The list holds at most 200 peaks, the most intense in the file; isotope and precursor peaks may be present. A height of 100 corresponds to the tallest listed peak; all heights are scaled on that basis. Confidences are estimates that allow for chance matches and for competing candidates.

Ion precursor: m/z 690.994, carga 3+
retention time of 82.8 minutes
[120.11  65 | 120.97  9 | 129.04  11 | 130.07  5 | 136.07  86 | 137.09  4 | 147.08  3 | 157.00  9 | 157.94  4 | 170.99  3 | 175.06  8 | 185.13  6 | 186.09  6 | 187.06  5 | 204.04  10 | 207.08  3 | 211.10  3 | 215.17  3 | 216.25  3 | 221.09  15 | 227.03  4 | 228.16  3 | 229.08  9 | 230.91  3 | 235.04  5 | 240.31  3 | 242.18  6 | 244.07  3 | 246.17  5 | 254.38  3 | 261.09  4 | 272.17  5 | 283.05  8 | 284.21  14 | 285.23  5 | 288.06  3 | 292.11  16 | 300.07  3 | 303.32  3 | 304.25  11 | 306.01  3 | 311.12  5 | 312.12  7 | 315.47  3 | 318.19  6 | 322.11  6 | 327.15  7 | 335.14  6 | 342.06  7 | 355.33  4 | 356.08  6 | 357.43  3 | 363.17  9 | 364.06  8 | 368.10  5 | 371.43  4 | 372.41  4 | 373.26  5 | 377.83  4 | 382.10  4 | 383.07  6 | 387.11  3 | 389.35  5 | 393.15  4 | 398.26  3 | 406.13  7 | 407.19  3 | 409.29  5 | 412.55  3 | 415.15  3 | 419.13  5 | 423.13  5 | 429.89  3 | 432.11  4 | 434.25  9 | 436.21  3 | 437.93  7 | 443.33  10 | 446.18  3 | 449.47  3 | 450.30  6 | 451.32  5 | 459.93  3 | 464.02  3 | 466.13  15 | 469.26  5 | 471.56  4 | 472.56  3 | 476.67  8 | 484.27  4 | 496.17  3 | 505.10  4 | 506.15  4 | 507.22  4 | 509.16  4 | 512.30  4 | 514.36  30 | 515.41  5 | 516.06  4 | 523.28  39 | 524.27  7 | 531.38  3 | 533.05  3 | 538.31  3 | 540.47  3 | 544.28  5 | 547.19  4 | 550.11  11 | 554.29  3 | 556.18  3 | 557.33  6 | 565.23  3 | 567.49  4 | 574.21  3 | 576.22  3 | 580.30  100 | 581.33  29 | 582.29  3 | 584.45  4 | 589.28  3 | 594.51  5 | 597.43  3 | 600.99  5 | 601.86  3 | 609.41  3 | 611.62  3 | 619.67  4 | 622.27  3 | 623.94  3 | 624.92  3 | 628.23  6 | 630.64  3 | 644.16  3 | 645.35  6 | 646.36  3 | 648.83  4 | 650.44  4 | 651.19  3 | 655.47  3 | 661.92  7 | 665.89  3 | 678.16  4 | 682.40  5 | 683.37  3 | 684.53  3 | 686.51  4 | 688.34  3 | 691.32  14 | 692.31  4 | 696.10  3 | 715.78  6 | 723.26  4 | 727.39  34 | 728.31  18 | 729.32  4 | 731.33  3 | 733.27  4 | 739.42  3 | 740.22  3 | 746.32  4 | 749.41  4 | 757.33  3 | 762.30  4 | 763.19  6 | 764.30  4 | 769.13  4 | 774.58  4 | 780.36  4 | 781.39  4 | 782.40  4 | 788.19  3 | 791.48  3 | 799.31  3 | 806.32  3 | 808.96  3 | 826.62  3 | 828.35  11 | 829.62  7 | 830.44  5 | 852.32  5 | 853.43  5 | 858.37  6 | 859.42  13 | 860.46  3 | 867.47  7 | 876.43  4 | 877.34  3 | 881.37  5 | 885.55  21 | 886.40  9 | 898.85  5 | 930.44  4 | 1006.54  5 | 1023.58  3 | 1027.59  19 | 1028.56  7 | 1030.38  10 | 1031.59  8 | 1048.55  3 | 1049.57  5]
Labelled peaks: 120.11 -> immonium F, 129.04 -> b2, 136.07 -> immonium Y, 229.08 -> y2-NH3, 246.17 -> y2, 292.11 -> b3, 363.17 -> b4, 434.25 -> b5, 443.33 -> y9++, 466.13 -> y4, 523.28 -> y5, 524.27 -> y5 iso1, 580.30 -> y6, 581.33 -> y6 iso1, 727.39 -> y7, 728.31 -> y7 iso1, 828.35 -> y8, 859.42 -> b9-NH3, 860.46 -> b9-NH3 iso1, 876.43 -> b9, 885.55 -> y9, 886.40 -> y9 iso1
Putative IDs:
1) AGYAANNTLFYGTFGGGYAR | near certain
Mods: none; Chemical formula: C95H131N25O28; Calculated monoisotopic mass: 2069.9595 Da; Matched intensity: 38%; Bond coverage: 12 of 19; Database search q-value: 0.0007; Protein match: Outer membrane protein beta-barrel domain-containing protein (N4G62_15765, A0ABU5LU79); Neutral mass: 2069.960 Da; Order not fixed by the main ion series: A1-G2, N6-L9, F10-Y11, G17-Y18, A19-R20

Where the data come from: Organisms in this study: Rhizobium sp. Leaf68 and Sphingomonas sp. Leaf257. Peptides were generated by digestion with trypsin. MS2 spectra: HCD, acquired on Orbitrap Fusion. Low-resolution MS/MS; allow 0.5 m/z on fragment masses.